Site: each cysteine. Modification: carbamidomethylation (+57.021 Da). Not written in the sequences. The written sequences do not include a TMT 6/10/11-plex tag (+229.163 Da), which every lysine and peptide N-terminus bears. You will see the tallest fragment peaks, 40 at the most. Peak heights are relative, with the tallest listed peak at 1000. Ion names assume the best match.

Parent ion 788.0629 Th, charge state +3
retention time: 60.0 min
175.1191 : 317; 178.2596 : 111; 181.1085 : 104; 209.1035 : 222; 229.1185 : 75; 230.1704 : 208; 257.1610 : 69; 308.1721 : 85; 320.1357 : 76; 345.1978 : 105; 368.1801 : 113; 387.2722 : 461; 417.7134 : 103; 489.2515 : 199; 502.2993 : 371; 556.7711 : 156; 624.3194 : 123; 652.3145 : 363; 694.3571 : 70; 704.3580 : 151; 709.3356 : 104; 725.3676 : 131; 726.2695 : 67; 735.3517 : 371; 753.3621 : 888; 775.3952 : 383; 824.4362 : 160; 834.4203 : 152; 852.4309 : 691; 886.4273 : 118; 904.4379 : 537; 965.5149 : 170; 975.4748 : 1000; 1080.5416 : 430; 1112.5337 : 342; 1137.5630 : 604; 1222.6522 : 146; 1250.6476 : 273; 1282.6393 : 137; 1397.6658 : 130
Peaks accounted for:
m/z 175.1191: y1
m/z 387.2722: y3
m/z 502.2993: y4
m/z 704.3580: y6
m/z 775.3952: y7
m/z 904.4379: y8
m/z 975.4748: y9
m/z 1112.5337: y10
m/z 556.7711: y10++
m/z 1282.6393: y12
m/z 1397.6658: y13
m/z 345.1978: b1
m/z 489.2515: b3
m/z 652.3145: b4
m/z 753.3621: b5
m/z 852.4309: b6
m/z 965.5149: b7
m/z 1080.5416: b8
m/z 1137.5630: b9
m/z 1250.6476: b10
m/z 694.3571: b11++
m/z 257.1610: y2-NH3
m/z 886.4273: y8-H2O
m/z 735.3517: b5-H2O
m/z 834.4203: b6-H2O
m/z 624.3194: a4
m/z 725.3676: a5
m/z 824.4362: a6
m/z 1222.6522: a10
m/z 181.1085: internal HA-CO
m/z 209.1035: internal HA
m/z 229.1185: internal ID
m/z 308.1721: internal GLH
m/z 230.1704: tag ion
Best match: DGSYTVIDGLHAEASDDLVR
Est. probability: 0.99
Modifications: only the fixed ones | Chemical formula: C98[13C]4H161N26[15N]O37 | Calculated mass: 2361.1651 Da | Error: +0.7 ppm | Bonds covered: 16 of 19 | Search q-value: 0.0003 | From protein: Mitochondrial intermediate peptidase (Mipep, G3H8R2) | Protein positions: 250-269 | Organism: Cricetulus griseus

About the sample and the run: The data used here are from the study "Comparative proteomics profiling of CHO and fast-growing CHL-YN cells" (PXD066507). The sample is from Cricetulus griseus. The study compares the proteomes of antibody-producing Chinese hamster lung (CHL-YN) cells, antibody-producing CHO-K1 cells and Chinese hamster lung tissue. The aim is to find which features of the fast-growing CHL-YN host come from the tissue and which are unique to the cell line. Biological triplicates of each group were TMT10plex-labelled, pooled and fractionated into 24 fractions, so each run holds all groups. Recorded for this sample: tmt channels: CHO-K1-IgG cells, CHL-YN-IgG cells, lung tissue (triplicates); fraction: 23. The protease used was trypsin. Fragment spectra were generated by HCD and measured on Orbitrap Fusion Lumos.